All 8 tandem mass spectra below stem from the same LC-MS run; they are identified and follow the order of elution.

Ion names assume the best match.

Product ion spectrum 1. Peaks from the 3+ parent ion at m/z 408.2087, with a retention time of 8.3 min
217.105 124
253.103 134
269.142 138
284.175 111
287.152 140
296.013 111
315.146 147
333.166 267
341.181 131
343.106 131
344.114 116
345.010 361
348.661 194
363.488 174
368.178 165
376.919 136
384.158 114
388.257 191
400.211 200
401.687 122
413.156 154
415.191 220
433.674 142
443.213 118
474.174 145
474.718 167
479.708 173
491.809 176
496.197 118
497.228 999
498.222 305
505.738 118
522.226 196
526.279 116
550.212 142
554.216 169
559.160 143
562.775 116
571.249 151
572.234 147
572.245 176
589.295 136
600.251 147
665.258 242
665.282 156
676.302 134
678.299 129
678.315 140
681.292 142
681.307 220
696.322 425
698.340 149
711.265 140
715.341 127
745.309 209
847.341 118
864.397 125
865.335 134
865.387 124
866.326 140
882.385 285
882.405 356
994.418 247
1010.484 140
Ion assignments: 284.175 = y2 +HK; 696.322 = y5 +C(+71.04)TH; 348.661 = y5++; 882.405 = y6 +W; 505.738 = y7++ +Q; 678.315 = y5-H2O; 864.397 = y6-H2O; 865.387 = y6-NH3; 497.228 = y7-NH3++
What it could be:
- VIQWC(+71.04)THHK, 0.95
Elemental formula: C55H83N17O13S; Precursor error: -2.8 ppm; From protein: S-phase kinase-associated protein 1 (SKP1, P63208)

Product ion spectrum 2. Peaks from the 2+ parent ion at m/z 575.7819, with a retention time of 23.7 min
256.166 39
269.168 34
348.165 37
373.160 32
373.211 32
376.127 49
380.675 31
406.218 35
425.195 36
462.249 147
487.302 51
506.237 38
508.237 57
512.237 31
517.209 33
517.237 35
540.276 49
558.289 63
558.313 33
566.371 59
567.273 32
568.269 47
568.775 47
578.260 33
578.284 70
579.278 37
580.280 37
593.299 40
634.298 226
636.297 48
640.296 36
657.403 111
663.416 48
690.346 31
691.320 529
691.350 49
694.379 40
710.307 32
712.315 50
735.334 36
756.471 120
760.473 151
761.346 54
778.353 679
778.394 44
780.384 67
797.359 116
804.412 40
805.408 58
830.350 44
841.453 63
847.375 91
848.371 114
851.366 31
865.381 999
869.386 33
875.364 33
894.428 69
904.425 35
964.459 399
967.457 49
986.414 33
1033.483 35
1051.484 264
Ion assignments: 462.249 = y3 +C(+71.04)IR; 634.298 = y5 +GD; 691.320 = y6 +G; 778.353 = y7 +S; 865.381 = y8 +S; 964.459 = y9 +V; 1051.484 = y10 +S; 373.211 = b4; 380.675 = y7-H2O++; 847.375 = y8-H2O; 1033.483 = y10-H2O; 517.237 = y10-H2O++
What it could be:
- VSVSSGGDC(+71.04)IR, 0.99
Elemental formula: C45H79N15O18S; Precursor error: +3.8 ppm; From protein: Laminin subunit alpha-2 (LAMA2, P24043)

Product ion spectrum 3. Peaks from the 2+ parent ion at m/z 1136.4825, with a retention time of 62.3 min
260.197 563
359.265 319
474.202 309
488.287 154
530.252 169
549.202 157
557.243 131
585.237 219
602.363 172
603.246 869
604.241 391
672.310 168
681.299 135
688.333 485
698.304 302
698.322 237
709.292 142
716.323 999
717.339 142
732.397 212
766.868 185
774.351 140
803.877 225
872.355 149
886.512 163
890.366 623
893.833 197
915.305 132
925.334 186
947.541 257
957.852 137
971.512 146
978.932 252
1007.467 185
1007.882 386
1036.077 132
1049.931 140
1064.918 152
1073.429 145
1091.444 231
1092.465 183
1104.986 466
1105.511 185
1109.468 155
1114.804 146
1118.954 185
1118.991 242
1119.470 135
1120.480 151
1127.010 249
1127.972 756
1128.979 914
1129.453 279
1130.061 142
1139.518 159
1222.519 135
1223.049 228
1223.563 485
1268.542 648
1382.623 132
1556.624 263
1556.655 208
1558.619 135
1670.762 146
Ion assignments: 260.197 = y2 +LK; 359.265 = y3 +V; 1007.467 = y8; 1268.542 = y10 +SC(+71.04); 1556.624 = y12 +C(+71.04)N; 474.202 = b4; 603.246 = b5 +E; 716.323 = b6 +L; 890.366 = b7 +C(+71.04); 1091.444 = b9 +NS; 585.237 = b5-H2O; 698.322 = b6-H2O; 872.355 = b7-H2O; 1073.429 = b9-H2O; 688.333 = a6; 1127.972 = precursor-NH3++
What it could be:
- GTWEELC(+71.04)NSC(+71.04)EM(+15.99)ENEVLK, 0.99
Elemental formula: C93H146N24O36S3; Precursor error: +0.5 ppm; From protein: Fatty acid CoA ligase Acsl3 (ACSL3, O95573)

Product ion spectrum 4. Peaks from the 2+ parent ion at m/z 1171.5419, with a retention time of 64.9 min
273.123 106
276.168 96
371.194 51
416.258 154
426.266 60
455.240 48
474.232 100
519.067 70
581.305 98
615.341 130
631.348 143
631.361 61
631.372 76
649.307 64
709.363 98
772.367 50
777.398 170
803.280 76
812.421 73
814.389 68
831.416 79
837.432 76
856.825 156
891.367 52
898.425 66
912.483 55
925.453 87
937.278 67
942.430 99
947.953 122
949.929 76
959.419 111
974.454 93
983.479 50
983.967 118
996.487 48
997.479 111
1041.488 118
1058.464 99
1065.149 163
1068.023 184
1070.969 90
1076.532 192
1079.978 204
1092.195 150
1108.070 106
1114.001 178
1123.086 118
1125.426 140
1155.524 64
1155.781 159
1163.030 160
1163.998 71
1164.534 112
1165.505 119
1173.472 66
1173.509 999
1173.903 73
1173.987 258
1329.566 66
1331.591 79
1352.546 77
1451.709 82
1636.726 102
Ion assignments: 416.258 = y4; 631.348 = y6 +SQ; 925.453 = y8 +M(+15.99)F; 1329.566 = y12; 426.266 = b4; 1070.969 = y19-NH3++; 1163.030 = precursor-NH3++
What it could be:
- AILQENGC(+71.04)LSDSDM(+15.99)FSQAGLR, 0.90
Elemental formula: C96H156N28O36S2; Precursor error: +0.6 ppm; From protein: Leucine-rich PPR motif-containing protein, mitochondrial (LRPPRC, P42704)

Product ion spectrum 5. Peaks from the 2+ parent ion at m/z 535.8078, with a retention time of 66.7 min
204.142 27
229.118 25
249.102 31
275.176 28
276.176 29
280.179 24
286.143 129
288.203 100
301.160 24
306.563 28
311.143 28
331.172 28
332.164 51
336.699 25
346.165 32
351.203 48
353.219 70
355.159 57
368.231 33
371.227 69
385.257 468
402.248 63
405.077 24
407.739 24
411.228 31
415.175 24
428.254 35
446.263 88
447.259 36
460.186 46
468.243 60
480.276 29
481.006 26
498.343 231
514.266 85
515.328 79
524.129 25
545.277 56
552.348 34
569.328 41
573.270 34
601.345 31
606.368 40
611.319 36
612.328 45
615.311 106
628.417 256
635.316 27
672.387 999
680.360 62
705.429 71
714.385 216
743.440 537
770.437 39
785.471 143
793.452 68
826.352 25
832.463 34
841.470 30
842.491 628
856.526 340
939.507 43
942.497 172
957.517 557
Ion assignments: 288.203 = y2 +LR; 385.257 = y3 +P; 498.343 = y4 +I; 672.387 = y5 +C(+71.04); 336.699 = y5++; 785.471 = y6 +L; 842.491 = y7 +G; 957.517 = y8 +D; 229.118 = b2 +LD; 286.143 = b3 +G; 573.270 = b5 +LC(+71.04); 368.231 = y3-NH3; 939.507 = y8-H2O; 545.277 = a5; 460.186 = internal-DGLC(+71.04)
What it could be:
- LDGLC(+71.04)IPLR, 0.99
Elemental formula: C47H83N13O13S; Precursor error: +5.3 ppm; From protein: Prolow-density lipoprotein receptor-related protein 1 (LRP1, Q07954)

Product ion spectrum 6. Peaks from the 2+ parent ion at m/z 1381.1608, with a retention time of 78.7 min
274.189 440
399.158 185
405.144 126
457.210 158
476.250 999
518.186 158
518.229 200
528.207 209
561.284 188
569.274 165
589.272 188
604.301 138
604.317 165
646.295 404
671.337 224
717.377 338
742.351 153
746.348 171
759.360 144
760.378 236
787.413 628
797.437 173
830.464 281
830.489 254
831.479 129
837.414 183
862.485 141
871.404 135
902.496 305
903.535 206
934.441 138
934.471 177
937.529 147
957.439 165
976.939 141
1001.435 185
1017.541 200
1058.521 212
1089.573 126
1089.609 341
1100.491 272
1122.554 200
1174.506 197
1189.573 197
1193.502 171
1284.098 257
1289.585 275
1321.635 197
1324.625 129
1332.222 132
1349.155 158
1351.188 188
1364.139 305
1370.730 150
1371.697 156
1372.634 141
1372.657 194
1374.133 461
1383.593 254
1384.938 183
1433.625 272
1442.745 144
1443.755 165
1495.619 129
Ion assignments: 274.189 = y2 +VR; 476.250 = y4 +SD; 604.301 = y5 +Q; 717.377 = y6 +L; 830.464 = y7 +L; 1442.745 = y13; 1058.521 = y18++; 1122.554 = y20++ +AG; 1324.625 = y23++ +QM(+15.99)E; 518.229 = b4; 589.272 = b5 +A; 646.295 = b6 +G; 759.360 = b7 +L; 742.351 = b7-NH3; 1349.155 = precursor-CH4SO++; 1372.657 = precursor-NH3++; 405.144 = internal-QM(+15.99)E; 1443.755 = y13 13C
What it could be:
- LQM(+15.99)EAGLC(+71.04)EEQLNQADALLQSDVR, 0.90
Elemental formula: C113H189N33O43S2; Precursor error: +0.4 ppm; From protein: Plectin (PLEC, Q15149)

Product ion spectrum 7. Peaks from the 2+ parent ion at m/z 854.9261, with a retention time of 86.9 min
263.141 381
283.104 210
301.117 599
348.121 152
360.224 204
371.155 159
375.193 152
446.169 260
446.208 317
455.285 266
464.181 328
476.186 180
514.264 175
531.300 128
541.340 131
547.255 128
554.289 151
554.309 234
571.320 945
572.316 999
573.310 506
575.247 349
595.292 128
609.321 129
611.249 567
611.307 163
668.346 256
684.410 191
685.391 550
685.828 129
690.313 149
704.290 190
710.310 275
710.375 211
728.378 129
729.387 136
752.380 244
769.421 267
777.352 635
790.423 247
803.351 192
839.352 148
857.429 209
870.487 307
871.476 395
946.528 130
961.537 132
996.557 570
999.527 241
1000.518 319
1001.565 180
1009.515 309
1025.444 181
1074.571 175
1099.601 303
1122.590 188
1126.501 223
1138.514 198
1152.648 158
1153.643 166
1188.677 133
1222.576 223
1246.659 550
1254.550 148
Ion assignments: 777.352 = y6; 1126.501 = y8 +WY; 1254.550 = y9 +Q; 455.285 = b4; 769.421 = b6 +QW
What it could be:
- ELIVQWYPFDENR, 0.90
Elemental formula: C80H113N19O23; Precursor error: +7.0 ppm; From protein: Sacsin (SACS, Q9NZJ4)

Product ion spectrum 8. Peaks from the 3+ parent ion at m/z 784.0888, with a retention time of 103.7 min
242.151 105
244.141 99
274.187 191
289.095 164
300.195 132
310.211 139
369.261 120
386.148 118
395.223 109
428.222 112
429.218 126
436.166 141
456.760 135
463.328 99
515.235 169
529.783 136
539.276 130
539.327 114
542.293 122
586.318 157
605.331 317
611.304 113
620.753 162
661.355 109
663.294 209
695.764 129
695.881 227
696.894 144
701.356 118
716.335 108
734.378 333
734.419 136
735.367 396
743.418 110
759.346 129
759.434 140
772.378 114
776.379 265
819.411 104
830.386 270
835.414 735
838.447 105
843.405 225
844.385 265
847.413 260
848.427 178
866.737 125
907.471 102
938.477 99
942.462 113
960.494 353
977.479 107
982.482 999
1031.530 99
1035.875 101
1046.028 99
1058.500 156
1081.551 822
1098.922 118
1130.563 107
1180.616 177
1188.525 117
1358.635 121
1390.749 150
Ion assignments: 274.187 = y2 +VR; 605.331 = y5 +TTE; 835.414 = y7 +TE; 982.482 = y8 +F; 1081.551 = y9 +V; 1180.616 = y10 +V; 1390.749 = y12 +PI; 695.881 = y12++; 289.095 = b2 +NC(+71.04); 436.166 = b3 +F; 663.294 = b5 +LN; 776.379 = b6 +L; 847.413 = b7 +A; 960.494 = b8 +I; 743.418 = y13-H2O++; 759.346 = b6-NH3; 830.386 = b7-NH3; 310.211 = internal-PIV
What it could be:
- NC(+71.04)FLNLAIPIVVFTETTEVR, 0.99
Elemental formula: C107H172N26O31S; Precursor error: +1.8 ppm; From protein: Ubiquitin-like modifier-activating enzyme 6 (UBA6, A0AVT1)

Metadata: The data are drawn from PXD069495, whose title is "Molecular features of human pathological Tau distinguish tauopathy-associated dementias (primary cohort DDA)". Taxon: Homo sapiens. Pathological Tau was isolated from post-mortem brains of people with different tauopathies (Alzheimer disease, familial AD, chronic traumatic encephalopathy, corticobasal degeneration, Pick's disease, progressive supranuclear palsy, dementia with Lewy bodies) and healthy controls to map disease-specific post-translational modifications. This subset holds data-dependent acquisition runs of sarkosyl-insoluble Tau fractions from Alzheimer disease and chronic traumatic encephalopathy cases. Recorded for this sample: material: cerebral cortex; clinical group: chronic traumatic encephalopathy; extract: sarkosyl-insoluble fraction. The proteins had been digested by trypsin. Recorded on timsTOF Pro.